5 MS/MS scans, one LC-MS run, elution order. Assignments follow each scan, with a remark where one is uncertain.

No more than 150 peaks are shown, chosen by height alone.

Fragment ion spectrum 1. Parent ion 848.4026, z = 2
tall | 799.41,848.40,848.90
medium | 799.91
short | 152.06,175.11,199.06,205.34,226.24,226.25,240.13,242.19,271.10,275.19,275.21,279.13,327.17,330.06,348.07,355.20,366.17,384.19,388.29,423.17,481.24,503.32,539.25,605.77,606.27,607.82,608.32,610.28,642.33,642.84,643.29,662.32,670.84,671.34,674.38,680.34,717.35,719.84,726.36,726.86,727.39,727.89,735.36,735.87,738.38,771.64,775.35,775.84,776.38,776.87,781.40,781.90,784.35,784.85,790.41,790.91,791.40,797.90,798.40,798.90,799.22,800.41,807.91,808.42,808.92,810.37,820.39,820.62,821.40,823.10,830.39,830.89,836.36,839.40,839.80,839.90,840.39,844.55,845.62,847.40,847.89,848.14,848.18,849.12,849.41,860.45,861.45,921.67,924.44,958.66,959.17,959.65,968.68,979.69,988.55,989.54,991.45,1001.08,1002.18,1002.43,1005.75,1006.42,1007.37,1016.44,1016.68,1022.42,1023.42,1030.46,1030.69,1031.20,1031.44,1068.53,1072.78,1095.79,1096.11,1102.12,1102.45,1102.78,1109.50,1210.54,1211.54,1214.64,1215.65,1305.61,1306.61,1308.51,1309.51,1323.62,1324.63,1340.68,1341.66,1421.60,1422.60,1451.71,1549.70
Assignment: GSLGS[Phospho]PEKGENGDLKK (confident)
Elemental formula: C67H115N20O29P
Intensity explained: 83%
Order taken from the database: G1-S2, G4-S5, P6-E7, G9-E10, N11-G12
Peak assignments: 240.13 b3-H2O; 242.19 internal-LK; 275.21 y2; 355.20 internal-PEK; 384.19 b5-H3PO4; 388.29 y3; 481.24 b6-H3PO4; 503.32 y4; 605.77 b13-H3PO4²⁺; 606.27 b13-H3PO4²⁺+i; 607.82 y11²⁺; 608.32 y11²⁺+i; 610.28 b7-H3PO4; 642.33 y12-H3PO4²⁺; 642.84 y12-H3PO4²⁺+i; 662.32 b14-H3PO4²⁺; 670.84 y13-H3PO4²⁺; 671.34 y13-H3PO4²⁺+i; 674.38 y6; 719.84 y13²⁺; 726.36 b15-H3PO4²⁺; 726.86 b15-H3PO4²⁺+i; 727.39 y14-H3PO4²⁺; 727.89 y14-H3PO4²⁺+i; 738.38 b8-H3PO4; 775.35 b15²⁺; 775.84 b15²⁺+i; 776.38 y14²⁺; 776.87 y14²⁺+i; 799.41 prec-H3PO4²⁺; 799.91 prec-H3PO4²⁺+i; 800.41 prec-H3PO4²⁺+2i; 836.36 b8; 839.40 prec-H2O²⁺; 839.90 prec-H2O²⁺+i; 840.39 prec-H2O²⁺+2i; 848.40 prec²⁺; 848.90 prec²⁺+i; 849.41 prec²⁺+2i; 860.45 y8; 861.45 y8+i; 924.44 b10-H3PO4; 988.55 y9; 989.54 y9+i; 1022.42 b10; 1210.54 b13-H3PO4; 1211.54 b13-H3PO4+i; 1214.64 y11; 1215.65 y11+i; 1308.51 b13; 1309.51 b13+i; 1323.62 b14-H3PO4; 1324.63 b14-H3PO4+i; 1340.68 y13-H3PO4; 1421.60 b14; 1422.60 b14+i; 1451.71 b15-H3PO4; 1549.70 b15

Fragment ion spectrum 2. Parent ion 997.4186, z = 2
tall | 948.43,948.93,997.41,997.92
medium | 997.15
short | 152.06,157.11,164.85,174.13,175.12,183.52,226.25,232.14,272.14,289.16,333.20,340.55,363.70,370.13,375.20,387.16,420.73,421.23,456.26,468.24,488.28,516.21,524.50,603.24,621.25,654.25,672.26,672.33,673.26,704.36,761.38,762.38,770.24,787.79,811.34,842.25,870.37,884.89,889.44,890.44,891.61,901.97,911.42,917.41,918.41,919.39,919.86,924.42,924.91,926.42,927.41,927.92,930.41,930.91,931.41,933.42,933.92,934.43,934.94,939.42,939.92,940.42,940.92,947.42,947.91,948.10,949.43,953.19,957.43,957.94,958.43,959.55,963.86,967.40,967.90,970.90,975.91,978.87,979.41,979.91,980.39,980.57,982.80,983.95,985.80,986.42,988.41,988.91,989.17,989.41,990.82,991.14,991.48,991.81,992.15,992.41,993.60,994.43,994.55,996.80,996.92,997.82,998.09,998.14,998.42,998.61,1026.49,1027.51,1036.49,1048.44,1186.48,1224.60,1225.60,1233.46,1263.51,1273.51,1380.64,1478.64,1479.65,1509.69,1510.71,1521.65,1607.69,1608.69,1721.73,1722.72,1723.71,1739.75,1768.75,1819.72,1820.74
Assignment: RDDESS[Phospho]PTHQGSELAER (fairly confident) or RDDES[Phospho]SPTHQGSELAER (doubtful)
Elemental formula: C75H121N26O36P
Intensity explained: 75%
Order taken from the database: R1-D2, P7-T8, S12-E13, A15-E16
Peak assignments, assuming the first: 157.11 y1-H2O; 175.12 y1; 272.14 b2; 370.13 b3-NH3; 375.20 y3; 387.16 b3; 488.28 y4; 516.21 b4; 603.24 b5; 672.26 b6-H3PO4; 673.26 b6-H3PO4+i; 704.36 y6; 761.38 y7; 762.38 y7+i; 770.24 b6; 889.44 y8; 890.44 y8+i; 948.43 prec-H3PO4²⁺; 948.93 prec-H3PO4²⁺+i; 949.43 prec-H3PO4²⁺+2i; 988.41 prec-H2O²⁺; 988.91 prec-H2O²⁺+i; 989.41 prec-H2O²⁺+2i; 997.41 prec²⁺; 997.92 prec²⁺+i; 998.42 prec²⁺+2i; 1026.49 y9; 1027.51 y9+i; 1224.60 y11; 1225.60 y11+i; 1233.46 b10; 1380.64 y13-H3PO4; 1478.64 y13; 1479.65 y13+i; 1509.69 y14-H3PO4; 1510.71 y14-H3PO4+i; 1521.65 b14-H3PO4; 1721.73 b16-H3PO4; 1739.75 y16-H3PO4; 1819.72 b16; 1820.74 b16+i

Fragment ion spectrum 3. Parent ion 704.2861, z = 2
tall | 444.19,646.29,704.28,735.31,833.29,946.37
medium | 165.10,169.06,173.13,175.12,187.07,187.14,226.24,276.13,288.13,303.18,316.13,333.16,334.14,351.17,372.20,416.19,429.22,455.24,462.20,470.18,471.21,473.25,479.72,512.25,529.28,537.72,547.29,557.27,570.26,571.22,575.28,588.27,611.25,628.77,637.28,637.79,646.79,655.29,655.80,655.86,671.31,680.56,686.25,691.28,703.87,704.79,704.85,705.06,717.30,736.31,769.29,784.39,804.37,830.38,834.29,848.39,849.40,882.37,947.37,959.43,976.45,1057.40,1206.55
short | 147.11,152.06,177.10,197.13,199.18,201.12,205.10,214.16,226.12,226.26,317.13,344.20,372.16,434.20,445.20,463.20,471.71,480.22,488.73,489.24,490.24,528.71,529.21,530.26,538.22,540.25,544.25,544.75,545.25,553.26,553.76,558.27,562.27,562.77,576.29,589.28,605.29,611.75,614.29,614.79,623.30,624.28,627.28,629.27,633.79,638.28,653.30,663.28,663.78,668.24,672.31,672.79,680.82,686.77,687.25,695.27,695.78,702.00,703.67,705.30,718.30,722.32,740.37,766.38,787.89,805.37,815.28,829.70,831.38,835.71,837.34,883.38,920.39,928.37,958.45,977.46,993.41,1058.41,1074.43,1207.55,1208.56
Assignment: EGFQIM[Oxidation]DTS[Phospho]QR (confident)
Elemental formula: C54H87N16O24PS
Intensity explained: 58%
Order taken from the database: E1-G2
Peak assignments: 169.06 b2-H2O; 175.12 y1; 177.10 internal-GF-CO; 187.07 b2; 205.10 internal-GF; 276.13 internal-FQ; 303.18 y2; 316.13 b3-H2O; 317.13 b3-H2O+i; 333.16 internal-GFQ; 334.14 b3; 372.20 y3-H3PO4; 434.20 a4; 444.19 b4-H2O; 462.20 b4; 463.20 b4+i; 470.18 y3; 473.25 y4-H3PO4; 488.73 y8-H3PO4²⁺; 489.24 y8-H3PO4²⁺+i; 528.71 y8-H2O²⁺; 529.21 y8-H2O²⁺+i; 537.72 y8²⁺; 538.22 y8²⁺+i; 547.29 a5; 557.27 b5-H2O; 562.27 y9-H3PO4²⁺; 562.77 y9-H3PO4²⁺+i; 571.22 y4; 575.28 b5; 576.29 b5+i; 588.27 y5-H3PO4; 589.28 y5-H3PO4+i; 611.25 y9²⁺; 611.75 y9²⁺+i; 655.29 prec-H3PO4²⁺; 655.80 prec-H3PO4²⁺+i; 668.24 y5-H2O; 686.25 y5; 687.25 y5+i; 695.27 prec-H2O²⁺; 695.78 prec-H2O²⁺+i; 704.28 prec²⁺; 704.79 prec²⁺+i; 722.32 b6; 735.31 y6-H3PO4; 736.31 y6-H3PO4+i; 769.29 y6-CH4SO; 815.28 y6-H2O; 833.29 y6; 834.29 y6+i; 837.34 b7; 848.39 y7-H3PO4; 849.40 y7-H3PO4+i; 882.37 y7-CH4SO; 883.38 y7-CH4SO+i; 920.39 b8-H2O; 946.37 y7; 947.37 y7+i; 976.45 y8-H3PO4; 977.46 y8-H3PO4+i; 1057.40 y8-NH3; 1058.41 y8-NH3+i; 1074.43 y8

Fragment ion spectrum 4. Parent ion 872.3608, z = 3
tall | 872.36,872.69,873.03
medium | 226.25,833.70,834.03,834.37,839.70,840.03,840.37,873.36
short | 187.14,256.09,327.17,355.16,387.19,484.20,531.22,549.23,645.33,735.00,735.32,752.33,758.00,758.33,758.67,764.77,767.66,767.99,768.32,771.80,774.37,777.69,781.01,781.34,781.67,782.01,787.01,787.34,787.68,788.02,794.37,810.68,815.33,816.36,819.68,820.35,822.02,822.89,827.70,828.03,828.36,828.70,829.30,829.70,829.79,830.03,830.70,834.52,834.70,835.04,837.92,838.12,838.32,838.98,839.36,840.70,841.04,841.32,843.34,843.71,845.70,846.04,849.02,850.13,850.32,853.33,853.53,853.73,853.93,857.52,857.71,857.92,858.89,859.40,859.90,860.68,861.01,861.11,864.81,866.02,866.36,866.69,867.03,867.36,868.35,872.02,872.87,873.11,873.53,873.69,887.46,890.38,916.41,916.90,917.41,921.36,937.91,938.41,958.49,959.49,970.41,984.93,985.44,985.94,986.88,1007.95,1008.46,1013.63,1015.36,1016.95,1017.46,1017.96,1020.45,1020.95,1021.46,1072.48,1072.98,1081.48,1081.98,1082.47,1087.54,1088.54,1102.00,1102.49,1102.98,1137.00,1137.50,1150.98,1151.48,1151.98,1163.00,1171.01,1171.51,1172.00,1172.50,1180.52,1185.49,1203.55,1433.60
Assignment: ASSS[Phospho]YAHDERDNDEALENLQDR (tentative) or AS[Phospho]SSYAHDERDNDEALENLQDR (tentative) or ASS[Phospho]SYAHDERDNDEALENLQDR (doubtful)
Peak assignments, assuming the first: 549.23 b6-H3PO4; 645.33 y5; 764.77 b13²⁺; 774.37 y6; 794.37 y13²⁺; 829.30 b14²⁺; 829.79 b14²⁺+i; 839.70 prec-H3PO4³⁺; 840.03 prec-H3PO4³⁺+i; 840.37 prec-H3PO4³⁺+2i; 840.70 prec-H3PO4³⁺+3i; 858.89 y14²⁺; 859.40 y14²⁺+i; 859.90 y14²⁺+2i; 864.81 b15²⁺; 866.36 prec-H2O³⁺; 866.69 prec-H2O³⁺+i; 867.03 prec-H2O³⁺+2i; 867.36 prec-H2O³⁺+3i; 872.36 prec³⁺; 872.69 prec³⁺+i; 873.03 prec³⁺+2i; 873.36 prec³⁺+3i; 887.46 y7; 916.41 y15²⁺; 916.90 y15²⁺+i; 917.41 y15²⁺+2i; 921.36 b16²⁺; 958.49 y8; 959.49 y8+i; 984.93 y16²⁺; 985.44 y16²⁺+i; 985.94 y16²⁺+2i; 1020.45 y17²⁺; 1020.95 y17²⁺+i; 1021.46 y17²⁺+2i; 1087.54 y9; 1088.54 y9+i; 1102.00 y18²⁺; 1102.49 y18²⁺+i; 1102.98 y18²⁺+2i; 1185.49 y19²⁺

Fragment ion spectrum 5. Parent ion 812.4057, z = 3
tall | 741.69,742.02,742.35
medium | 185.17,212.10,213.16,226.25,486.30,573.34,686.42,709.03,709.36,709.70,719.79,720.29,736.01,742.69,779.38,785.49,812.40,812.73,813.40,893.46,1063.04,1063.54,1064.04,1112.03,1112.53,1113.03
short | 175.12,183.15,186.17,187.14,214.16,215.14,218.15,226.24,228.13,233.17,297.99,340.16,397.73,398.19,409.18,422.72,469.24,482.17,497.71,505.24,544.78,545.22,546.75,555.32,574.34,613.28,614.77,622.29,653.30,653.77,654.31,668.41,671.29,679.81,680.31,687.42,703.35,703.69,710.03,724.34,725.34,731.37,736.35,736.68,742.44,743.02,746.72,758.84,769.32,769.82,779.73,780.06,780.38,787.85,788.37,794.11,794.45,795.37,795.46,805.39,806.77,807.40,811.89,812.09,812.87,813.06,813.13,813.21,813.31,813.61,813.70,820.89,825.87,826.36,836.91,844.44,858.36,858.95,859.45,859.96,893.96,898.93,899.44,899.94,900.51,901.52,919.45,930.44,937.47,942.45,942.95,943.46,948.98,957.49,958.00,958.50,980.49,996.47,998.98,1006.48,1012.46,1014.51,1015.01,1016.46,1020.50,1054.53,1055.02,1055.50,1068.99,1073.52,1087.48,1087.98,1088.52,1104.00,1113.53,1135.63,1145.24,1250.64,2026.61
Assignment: VLPNQS[Phospho]PDRVDSFDVLSPTIR (fairly confident) or VLPNQSPDRVDS[Phospho]FDVLSPTIR (doubtful)
Elemental formula: C103H168N29O37P
Intensity explained: 57%
Organism: Arabidopsis thaliana
Order taken from the database: P3-N4, P7-F13, P18-I20
Peak assignments, assuming the first: 175.12 y1; 185.17 a2; 186.17 a2+i; 213.16 b2; 214.16 b2+i; 340.16 internal-PNQ; 486.30 y4; 555.32 y5-H2O; 573.34 y5; 574.34 y5+i; 668.41 y6-H2O; 686.42 y6; 687.42 y6+i; 741.69 y19³⁺; 742.02 y19³⁺+i; 742.35 y19³⁺+2i; 742.69 y19³⁺+3i; 779.38 y20³⁺; 785.49 y7; 825.87 b14²⁺; 858.95 y15²⁺; 859.45 y15²⁺+i; 859.96 y15²⁺+2i; 893.46 y16-H3PO4²⁺; 900.51 y8; 901.52 y8+i; 942.45 y16²⁺; 942.95 y16²⁺+i; 943.46 y16²⁺+2i; 957.49 y17-H3PO4²⁺; 1006.48 y17²⁺; 1014.51 y18-H3PO4²⁺; 1015.01 y18-H3PO4²⁺+i; 1063.04 y19-H3PO4²⁺; 1063.54 y19-H3PO4²⁺+i; 1064.04 y19-H3PO4²⁺+2i; 1112.03 y19²⁺; 1112.53 y19²⁺+i; 1113.03 y19²⁺+2i; 1113.53 y19²⁺+3i

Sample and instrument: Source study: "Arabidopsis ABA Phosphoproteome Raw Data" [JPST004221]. The sample was obtained from Arabidopsis thaliana. Sample conditions: strain: Col-0; genotype: wild type; material: shoot; treatment: abscisic acid (ABA); dose: 50 µM; time: 90 min; extract: phosphopeptide enrichment (HAMMOC). Enzyme: trypsin. Setup: Q Exactive, HCD.